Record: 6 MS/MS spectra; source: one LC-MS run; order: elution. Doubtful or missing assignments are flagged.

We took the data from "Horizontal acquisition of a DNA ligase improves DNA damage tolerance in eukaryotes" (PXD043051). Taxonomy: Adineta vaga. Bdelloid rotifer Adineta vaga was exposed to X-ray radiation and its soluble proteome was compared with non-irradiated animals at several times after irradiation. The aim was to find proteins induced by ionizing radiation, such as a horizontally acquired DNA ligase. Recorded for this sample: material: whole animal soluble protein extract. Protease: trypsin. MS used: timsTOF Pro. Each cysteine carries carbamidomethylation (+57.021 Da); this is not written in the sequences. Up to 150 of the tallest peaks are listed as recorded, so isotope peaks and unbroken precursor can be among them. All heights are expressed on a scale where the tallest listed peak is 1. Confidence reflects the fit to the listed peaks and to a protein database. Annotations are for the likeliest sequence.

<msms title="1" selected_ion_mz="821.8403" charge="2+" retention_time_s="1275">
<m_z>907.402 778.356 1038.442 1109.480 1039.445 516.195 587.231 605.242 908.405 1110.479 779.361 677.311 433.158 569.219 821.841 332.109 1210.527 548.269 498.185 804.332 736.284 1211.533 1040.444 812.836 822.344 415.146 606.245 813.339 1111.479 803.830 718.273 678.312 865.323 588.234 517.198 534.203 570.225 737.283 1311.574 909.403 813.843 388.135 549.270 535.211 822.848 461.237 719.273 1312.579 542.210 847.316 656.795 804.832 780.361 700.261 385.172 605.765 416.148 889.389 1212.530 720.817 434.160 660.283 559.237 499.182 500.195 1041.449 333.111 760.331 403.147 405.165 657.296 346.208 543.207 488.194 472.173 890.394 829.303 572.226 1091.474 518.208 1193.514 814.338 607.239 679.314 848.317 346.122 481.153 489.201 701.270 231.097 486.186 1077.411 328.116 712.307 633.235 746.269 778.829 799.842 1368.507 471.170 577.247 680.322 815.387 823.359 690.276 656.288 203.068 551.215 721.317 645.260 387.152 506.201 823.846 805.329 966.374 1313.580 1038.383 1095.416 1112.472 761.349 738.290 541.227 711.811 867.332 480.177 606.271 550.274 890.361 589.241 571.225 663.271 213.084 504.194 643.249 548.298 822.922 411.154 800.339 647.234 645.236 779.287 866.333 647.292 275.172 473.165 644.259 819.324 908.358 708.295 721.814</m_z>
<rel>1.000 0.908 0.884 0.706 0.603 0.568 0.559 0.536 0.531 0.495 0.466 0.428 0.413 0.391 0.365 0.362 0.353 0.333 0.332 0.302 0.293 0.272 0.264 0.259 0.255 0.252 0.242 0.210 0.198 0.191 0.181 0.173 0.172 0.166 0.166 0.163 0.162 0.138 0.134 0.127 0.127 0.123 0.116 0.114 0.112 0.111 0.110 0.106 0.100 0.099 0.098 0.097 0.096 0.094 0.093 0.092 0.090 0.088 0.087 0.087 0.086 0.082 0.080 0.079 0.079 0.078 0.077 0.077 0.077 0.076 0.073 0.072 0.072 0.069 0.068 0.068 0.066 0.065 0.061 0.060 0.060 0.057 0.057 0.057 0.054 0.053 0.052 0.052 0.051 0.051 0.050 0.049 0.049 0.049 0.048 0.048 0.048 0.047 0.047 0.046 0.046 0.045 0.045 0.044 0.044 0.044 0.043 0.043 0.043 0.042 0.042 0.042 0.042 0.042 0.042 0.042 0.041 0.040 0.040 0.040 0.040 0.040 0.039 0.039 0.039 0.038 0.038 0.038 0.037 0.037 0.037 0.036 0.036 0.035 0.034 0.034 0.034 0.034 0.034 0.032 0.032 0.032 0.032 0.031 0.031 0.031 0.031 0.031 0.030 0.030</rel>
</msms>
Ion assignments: no ion series assigned
Peptide call: not identified

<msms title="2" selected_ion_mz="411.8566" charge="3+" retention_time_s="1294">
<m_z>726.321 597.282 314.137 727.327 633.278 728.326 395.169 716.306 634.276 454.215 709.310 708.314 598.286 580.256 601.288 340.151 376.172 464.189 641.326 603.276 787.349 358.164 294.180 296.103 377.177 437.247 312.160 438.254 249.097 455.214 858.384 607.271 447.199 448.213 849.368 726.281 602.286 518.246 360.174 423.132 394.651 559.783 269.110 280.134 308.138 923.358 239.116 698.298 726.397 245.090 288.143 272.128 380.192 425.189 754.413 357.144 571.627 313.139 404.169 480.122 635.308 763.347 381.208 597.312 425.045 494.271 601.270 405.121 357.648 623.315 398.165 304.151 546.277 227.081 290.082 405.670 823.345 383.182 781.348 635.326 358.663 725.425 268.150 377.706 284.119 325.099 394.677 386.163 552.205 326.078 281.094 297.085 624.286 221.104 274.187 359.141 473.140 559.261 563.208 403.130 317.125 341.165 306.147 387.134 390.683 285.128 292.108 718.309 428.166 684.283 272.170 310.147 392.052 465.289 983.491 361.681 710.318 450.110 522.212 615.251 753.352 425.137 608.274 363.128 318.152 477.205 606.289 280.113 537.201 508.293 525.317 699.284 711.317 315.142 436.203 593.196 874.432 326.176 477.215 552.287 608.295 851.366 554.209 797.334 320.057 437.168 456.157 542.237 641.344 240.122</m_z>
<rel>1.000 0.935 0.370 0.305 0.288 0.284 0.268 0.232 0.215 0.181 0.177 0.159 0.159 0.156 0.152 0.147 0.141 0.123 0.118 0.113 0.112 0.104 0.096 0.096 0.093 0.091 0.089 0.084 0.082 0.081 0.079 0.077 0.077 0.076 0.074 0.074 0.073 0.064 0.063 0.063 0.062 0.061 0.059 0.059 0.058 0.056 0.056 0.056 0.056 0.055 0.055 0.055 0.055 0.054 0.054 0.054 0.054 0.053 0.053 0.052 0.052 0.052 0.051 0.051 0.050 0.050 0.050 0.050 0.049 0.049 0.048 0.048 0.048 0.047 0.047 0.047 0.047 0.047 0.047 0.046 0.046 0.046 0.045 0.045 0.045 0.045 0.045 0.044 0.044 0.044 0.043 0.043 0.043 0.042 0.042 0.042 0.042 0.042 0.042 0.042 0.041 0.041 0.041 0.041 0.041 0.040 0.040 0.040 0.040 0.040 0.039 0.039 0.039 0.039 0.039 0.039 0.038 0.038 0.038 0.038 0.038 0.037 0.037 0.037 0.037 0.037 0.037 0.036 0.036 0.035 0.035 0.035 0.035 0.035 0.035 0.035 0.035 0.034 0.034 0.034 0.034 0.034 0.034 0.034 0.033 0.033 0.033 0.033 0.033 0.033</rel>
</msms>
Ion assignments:
y2+ +FK: 294.180
y3+ +C: 454.215
y4+ +F: 601.288
y5+ +D: 716.306
y6+ +A: 787.349
y7+ +A: 858.384
b2+ +HT: 239.116
b3+ +H: 376.172
b5+ +AA: 518.246
b6+ +D: 633.278
b7++ +F: 390.683
y3-H2O+: 436.203
y5-H2O+: 698.298
y5-NH3+: 699.284
b2-H2O+: 221.104
b3-H2O+: 358.164
b6-H2O++: 308.138
y3+ iso1: 455.214
y4+ iso1: 602.286
b6+ iso1: 634.276
Peptide call: HTHAADFCFK (confidence 0.99)
Calculated monoisotopic mass: 1232.5397 Da

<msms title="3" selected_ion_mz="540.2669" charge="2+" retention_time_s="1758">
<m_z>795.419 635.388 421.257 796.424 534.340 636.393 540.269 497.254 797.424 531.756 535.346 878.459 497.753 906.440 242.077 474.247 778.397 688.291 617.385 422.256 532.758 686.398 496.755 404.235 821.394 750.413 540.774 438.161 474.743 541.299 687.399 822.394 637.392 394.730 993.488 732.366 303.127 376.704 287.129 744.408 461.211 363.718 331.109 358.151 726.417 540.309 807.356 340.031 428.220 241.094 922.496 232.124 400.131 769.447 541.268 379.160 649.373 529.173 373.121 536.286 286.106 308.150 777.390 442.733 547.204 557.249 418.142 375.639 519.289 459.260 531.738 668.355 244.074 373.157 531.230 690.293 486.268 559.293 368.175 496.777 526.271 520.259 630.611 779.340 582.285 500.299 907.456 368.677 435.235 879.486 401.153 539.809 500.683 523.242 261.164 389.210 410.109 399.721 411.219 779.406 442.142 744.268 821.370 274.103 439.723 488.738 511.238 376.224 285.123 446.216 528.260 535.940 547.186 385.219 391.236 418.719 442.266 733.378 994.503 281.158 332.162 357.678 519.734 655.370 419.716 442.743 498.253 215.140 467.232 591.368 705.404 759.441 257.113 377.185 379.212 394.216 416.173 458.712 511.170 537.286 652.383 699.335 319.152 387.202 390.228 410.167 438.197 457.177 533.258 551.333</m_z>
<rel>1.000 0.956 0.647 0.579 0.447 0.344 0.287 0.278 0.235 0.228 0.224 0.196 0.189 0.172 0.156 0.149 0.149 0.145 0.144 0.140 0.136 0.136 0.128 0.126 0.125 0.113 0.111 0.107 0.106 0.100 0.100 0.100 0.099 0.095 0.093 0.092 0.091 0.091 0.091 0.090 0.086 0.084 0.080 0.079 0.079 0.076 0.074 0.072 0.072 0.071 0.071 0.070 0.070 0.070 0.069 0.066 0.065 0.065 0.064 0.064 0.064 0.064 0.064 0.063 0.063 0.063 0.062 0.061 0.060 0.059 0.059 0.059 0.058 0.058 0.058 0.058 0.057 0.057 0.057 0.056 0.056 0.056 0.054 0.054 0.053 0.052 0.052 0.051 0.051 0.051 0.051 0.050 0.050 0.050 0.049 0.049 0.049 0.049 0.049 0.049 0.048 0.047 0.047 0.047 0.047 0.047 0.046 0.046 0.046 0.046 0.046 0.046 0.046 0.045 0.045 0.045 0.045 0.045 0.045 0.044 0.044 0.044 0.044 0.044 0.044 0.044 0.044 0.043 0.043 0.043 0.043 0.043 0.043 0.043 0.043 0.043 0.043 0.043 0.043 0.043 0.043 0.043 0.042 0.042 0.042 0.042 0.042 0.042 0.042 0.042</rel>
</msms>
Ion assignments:
y3+ +FVR: 421.257
y4+ +I: 534.340
y5+ +T: 635.388
y6+ +C: 795.419
y7+ +T(-h2o): 878.459
y8++ +N: 496.755
b3+ +SNT(-h2o): 285.123
y3-NH3+: 404.235
y5-H2O+: 617.385
y6-NH3+: 778.397
y6-H2O++: 389.210
b5-NH3+: 529.173
prec-NH3++: 531.756
prec++: 540.269
internal-TI: 215.140
internal-T(-h2o)C: 244.074
y4+ iso1: 535.346
prec++ iso1: 540.774
y5+ iso1: 636.393
y5+ iso2: 637.392
y6-NH3+ iso1: 779.406
y6+ iso1: 796.424
y6+ iso2: 797.424
Peptide call: SNT(-h2o)CTIFVR (confidence 0.85) or S(-h2o)NTCTIFVR (confidence 0.05)
Calculated monoisotopic mass: 1078.5230 Da

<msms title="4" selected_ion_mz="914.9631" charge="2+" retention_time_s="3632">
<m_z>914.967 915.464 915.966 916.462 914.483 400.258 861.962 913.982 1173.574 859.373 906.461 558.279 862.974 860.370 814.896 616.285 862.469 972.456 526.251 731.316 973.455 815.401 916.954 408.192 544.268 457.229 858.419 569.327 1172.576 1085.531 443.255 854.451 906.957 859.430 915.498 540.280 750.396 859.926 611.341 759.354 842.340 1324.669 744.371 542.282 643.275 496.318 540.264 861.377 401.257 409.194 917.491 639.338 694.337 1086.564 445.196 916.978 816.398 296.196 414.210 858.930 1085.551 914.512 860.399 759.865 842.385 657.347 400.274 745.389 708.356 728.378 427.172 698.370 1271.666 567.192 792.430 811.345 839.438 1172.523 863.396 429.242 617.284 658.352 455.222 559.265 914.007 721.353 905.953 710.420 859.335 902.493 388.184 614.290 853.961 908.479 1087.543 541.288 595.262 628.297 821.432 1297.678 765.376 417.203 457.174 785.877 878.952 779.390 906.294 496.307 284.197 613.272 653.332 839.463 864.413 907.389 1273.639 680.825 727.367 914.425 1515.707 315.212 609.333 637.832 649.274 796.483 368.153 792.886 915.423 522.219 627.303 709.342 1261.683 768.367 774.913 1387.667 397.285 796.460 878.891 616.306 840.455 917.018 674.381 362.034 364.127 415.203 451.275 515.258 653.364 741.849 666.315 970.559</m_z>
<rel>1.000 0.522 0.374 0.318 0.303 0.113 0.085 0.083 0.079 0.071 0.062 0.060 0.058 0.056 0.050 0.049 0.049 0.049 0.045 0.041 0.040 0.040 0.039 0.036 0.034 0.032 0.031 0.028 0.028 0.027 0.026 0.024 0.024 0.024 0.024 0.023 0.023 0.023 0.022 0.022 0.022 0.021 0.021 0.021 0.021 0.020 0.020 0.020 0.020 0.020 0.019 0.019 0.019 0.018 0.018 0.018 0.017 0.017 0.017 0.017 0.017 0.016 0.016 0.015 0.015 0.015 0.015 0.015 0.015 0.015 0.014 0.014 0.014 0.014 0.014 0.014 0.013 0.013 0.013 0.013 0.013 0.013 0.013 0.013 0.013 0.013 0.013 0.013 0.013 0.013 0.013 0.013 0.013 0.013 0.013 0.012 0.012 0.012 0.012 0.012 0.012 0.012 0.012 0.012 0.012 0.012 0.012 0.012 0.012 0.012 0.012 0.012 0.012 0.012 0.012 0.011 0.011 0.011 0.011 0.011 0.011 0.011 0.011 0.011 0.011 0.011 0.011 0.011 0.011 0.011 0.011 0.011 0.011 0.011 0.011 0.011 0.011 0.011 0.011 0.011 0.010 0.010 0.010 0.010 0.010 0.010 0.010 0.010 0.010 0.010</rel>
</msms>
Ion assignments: no ion series assigned
Peptide call: no reliable match

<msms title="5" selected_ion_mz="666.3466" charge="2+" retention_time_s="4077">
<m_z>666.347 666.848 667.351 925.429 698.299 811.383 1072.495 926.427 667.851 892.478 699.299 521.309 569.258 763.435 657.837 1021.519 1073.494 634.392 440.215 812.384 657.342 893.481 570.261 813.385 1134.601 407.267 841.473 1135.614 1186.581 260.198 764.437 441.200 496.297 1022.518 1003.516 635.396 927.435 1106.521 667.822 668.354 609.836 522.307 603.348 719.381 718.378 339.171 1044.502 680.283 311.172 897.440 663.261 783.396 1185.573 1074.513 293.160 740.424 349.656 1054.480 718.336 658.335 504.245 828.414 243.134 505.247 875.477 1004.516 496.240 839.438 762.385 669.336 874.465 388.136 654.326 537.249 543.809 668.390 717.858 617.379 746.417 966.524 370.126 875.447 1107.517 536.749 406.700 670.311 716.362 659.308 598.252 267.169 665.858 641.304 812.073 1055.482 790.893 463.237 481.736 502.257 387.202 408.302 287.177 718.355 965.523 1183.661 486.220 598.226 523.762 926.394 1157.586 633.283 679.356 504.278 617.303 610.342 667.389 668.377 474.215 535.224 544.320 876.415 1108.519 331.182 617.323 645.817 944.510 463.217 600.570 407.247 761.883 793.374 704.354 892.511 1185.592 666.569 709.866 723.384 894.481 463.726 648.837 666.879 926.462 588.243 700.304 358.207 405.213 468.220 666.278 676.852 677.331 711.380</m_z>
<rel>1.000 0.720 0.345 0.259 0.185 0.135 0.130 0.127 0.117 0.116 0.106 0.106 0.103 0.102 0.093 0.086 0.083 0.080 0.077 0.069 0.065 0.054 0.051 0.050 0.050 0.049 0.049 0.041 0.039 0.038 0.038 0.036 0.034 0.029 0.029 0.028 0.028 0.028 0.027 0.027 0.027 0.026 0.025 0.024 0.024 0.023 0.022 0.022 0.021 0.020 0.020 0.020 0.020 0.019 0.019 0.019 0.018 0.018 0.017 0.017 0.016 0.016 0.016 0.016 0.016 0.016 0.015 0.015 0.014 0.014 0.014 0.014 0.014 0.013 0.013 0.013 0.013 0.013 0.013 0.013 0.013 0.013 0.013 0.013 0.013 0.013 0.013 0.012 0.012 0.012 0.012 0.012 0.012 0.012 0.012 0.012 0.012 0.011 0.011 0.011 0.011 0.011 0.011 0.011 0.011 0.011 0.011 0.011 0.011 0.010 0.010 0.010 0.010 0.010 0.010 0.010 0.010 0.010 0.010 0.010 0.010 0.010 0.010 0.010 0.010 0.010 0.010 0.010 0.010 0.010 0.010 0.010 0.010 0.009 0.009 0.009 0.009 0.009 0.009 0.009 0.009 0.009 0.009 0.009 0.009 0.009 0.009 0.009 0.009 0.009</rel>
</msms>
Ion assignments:
y2+ +LK: 260.198
y3+ +F: 407.267
y4+ +N: 521.309
y5+ +I: 634.392
y6+ +E: 763.435
y7+ +E: 892.478
y8+ +E: 1021.519
y9+ +L: 1134.601
b3+ +QS(-h2o)L: 311.172
b4+ +E: 440.215
b5+ +E: 569.258
b6+ +E: 698.299
b7+ +I: 811.383
b8+ +N: 925.429
b9+ +F: 1072.495
b10+ +L: 1185.573
y4-NH3+: 504.278
y6-NH3+: 746.417
y7-H2O+: 874.465
y7-NH3+: 875.447
y8-H2O+: 1003.516
y8-H2O++: 502.257
b3-H2O+: 293.160
b6-H2O+: 680.283
b7-H2O+: 793.374
b9-H2O+: 1054.480
a9+: 1044.502
a10+: 1157.586
prec-H2O++: 657.342
prec-NH3++: 657.837
prec++: 666.347
internal-LE: 243.134
internal-EEE-H2O: 370.126
internal-EEE: 388.136
internal-S(-h2o)LEE: 441.200
internal-EEIN: 486.220
internal-EINF: 504.245
y4+ iso1: 522.307
b5+ iso1: 570.261
y5+ iso1: 635.396
prec-NH3++ iso1: 658.335
prec++ iso1: 666.848
prec++ iso2: 667.351
prec++ iso3: 667.851
b6+ iso1: 699.299
b6+ iso2: 700.304
y6+ iso1: 764.437
b7+ iso1: 812.384
b7+ iso2: 813.385
y7+ iso1: 893.481
y7+ iso2: 894.481
b8+ iso1: 926.427
b8+ iso2: 927.435
y8-H2O+ iso1: 1004.516
y8+ iso1: 1022.518
b9-H2O+ iso1: 1055.482
b9+ iso1: 1073.494
y9+ iso1: 1135.614
Peptide call: QS(-h2o)LEEEINFLK (confidence 0.90)
Calculated monoisotopic mass: 1330.6769 Da

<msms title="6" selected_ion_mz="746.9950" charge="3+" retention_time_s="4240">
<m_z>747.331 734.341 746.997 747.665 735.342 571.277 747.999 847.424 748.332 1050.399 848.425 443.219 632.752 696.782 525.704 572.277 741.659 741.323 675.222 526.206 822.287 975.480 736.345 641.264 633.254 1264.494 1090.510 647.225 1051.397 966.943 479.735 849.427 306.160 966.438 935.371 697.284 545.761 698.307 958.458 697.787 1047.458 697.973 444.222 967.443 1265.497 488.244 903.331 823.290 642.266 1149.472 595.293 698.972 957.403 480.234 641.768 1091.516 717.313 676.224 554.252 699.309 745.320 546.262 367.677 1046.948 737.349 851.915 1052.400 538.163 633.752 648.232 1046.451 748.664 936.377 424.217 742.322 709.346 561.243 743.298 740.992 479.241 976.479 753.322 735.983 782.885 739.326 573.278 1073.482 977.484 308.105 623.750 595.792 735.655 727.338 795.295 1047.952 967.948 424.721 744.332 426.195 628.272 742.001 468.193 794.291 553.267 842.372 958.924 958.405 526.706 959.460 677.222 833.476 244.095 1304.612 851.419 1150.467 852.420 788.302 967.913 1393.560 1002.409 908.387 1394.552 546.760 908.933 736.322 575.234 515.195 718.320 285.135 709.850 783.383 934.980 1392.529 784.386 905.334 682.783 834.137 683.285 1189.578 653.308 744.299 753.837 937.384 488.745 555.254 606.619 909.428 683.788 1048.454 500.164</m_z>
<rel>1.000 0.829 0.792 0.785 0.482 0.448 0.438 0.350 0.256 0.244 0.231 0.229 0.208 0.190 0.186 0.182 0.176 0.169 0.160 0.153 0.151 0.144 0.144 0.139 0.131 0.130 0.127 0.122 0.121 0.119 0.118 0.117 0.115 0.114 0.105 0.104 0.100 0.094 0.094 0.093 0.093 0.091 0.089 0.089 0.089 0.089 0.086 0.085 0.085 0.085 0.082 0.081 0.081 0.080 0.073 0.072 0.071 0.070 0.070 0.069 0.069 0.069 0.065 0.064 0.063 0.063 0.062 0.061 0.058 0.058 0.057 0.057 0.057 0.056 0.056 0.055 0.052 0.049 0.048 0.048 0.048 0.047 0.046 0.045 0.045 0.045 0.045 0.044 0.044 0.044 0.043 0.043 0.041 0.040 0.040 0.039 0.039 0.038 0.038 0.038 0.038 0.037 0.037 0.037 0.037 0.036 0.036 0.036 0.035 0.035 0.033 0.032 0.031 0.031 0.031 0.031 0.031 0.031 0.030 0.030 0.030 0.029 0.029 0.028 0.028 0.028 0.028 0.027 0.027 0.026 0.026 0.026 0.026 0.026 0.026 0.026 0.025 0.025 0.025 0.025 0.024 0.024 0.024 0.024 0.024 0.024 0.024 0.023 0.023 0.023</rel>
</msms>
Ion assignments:
y2+ +MR: 306.160
y9+: 1189.578
y9++: 595.293
y10+ +D: 1304.612
y11++ +L: 709.346
y12++ +F: 782.885
y13++ +H: 851.419
y14++ +D: 908.933
y15++ +D: 966.438
y16++ +C: 1046.451
y16+++: 697.973
b2+ +FC: 308.105
b4+ +DD: 538.163
b5+ +H: 675.222
b6+ +F: 822.287
b7+ +L: 935.371
b7++: 468.193
b8+ +D: 1050.399
b8++: 525.704
b12++: 745.320
a5+: 647.225
a6+: 794.291
prec-H2O+++: 740.992
prec-NH3+++: 741.323
prec+++: 746.997
b8++ iso1: 526.206
b8++ iso2: 526.706
y9++ iso1: 595.792
a5+ iso1: 648.232
b5+ iso1: 676.224
b5+ iso2: 677.222
y16+++ iso1: 698.307
y11++ iso1: 709.850
prec-NH3+++ iso1: 741.659
prec+++ iso1: 747.331
prec+++ iso2: 747.665
prec+++ iso3: 747.999
y12++ iso1: 783.383
b6+ iso1: 823.290
y13++ iso1: 851.915
y13++ iso2: 852.420
y14++ iso1: 909.428
b7+ iso1: 936.377
b7+ iso2: 937.384
y15++ iso1: 966.943
y15++ iso2: 967.443
y15++ iso3: 967.948
y16++ iso1: 1046.948
y16++ iso2: 1047.458
y16++ iso3: 1047.952
b8+ iso1: 1051.397
b8+ iso2: 1052.400
Peptide call: FCDDHFLDT(-h2o)DQLYKH(ox)MR (confidence 0.45) or FCDDHFLDT(-h2o)DQLYKHM(ox)R (confidence 0.25) or FCDDHFLDTD(-h2o)QLYKHM(ox)R (confidence 0.15)